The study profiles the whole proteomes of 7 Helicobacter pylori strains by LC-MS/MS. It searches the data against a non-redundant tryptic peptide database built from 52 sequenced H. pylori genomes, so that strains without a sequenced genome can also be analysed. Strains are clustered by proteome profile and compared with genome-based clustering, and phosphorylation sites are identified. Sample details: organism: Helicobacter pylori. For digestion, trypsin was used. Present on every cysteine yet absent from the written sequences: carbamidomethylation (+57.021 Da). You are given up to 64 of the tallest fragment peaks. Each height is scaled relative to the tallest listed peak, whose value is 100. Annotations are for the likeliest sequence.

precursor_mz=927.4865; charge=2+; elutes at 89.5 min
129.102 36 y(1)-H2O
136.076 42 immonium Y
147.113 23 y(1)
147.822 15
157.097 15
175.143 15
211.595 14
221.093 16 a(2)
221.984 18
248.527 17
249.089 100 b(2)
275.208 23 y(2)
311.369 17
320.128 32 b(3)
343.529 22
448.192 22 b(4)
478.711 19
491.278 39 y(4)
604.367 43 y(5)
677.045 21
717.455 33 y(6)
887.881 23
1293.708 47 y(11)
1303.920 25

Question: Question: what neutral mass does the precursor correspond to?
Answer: It comes to 1852.958 Da, via (m/z − 1.00728) × 2.

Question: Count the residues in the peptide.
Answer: The peptide has 16 residues.

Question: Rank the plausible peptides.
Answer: M(+15.99)TAQLDNAYILLTDKK, very strong, 99%

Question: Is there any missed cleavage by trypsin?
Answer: Yes, 1; the enzyme did not cut after K15.